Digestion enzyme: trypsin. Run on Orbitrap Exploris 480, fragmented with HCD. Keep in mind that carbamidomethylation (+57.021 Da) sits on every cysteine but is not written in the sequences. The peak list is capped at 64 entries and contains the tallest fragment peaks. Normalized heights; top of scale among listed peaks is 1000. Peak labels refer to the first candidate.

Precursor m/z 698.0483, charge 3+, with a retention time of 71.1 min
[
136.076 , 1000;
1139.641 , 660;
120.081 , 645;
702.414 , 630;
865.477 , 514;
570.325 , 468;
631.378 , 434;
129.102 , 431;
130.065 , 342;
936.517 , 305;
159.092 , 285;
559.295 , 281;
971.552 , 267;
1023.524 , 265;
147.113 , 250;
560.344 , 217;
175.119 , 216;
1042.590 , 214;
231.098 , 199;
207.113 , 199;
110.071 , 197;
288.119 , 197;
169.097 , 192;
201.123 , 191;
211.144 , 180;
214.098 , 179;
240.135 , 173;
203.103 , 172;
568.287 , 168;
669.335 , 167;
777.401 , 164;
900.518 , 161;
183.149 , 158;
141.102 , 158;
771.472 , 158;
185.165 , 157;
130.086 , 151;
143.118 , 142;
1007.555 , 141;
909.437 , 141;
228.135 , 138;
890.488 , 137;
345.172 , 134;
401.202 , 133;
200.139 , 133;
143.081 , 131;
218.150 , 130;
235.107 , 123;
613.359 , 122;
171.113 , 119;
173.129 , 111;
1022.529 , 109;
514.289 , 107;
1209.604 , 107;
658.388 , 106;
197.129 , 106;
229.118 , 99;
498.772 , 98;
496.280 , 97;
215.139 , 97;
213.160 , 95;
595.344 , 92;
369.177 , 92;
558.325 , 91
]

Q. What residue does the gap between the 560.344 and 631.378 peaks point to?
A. The match is alanine (A): gap 71.034, residue mass 71.037.

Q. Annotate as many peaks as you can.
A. 129.102 y1-H2O, 130.086 y1-NH3, 136.076 Imm-Y, 147.113 y1, 200.139 y2-H2O, 201.123 y2-NH3, 203.103 a2, 218.150 y2, 231.098 b2, 288.119 b3, 401.202 b4, 496.280 b5-H2O, 514.289 b5, 560.344 y5, 595.344 b6-H2O, 613.359 b6, 631.378 y6, 702.414 y7, 865.477 y8, 936.517 y9, 1007.555 y10

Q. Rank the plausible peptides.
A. TEGLLVGISSGAAAYAATQIAK 99%

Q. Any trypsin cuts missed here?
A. Count: 0.

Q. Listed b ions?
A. b2, b3, b4, b5 and b6.